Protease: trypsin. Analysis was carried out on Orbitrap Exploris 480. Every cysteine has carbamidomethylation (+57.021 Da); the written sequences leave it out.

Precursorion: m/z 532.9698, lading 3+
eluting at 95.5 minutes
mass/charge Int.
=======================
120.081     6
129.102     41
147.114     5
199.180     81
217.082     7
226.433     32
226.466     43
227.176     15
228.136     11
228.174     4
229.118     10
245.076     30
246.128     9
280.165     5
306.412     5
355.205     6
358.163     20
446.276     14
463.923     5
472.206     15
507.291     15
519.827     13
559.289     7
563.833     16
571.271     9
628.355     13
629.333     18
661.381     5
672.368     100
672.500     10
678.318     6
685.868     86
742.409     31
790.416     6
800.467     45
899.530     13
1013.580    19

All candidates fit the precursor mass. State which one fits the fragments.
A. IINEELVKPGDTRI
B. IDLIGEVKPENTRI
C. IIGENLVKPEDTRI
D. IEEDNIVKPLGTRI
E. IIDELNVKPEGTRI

The peptide is IIDELNVKPEGTRI (E).

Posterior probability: 99%
Annotation:
446.28  y4+
672.37  y6+
800.47  y7+
899.53  y8+
1013.58  y9+
507.29  y9++
563.83  y10++
628.36  y11++
685.87  y12++
742.41  y13++
227.18  b2+
199.18  a2+
217.08  internal DE-CO
228.14  internal LN
229.12  internal ID
245.08  internal DE
358.16  internal IDE
472.21  internal DELN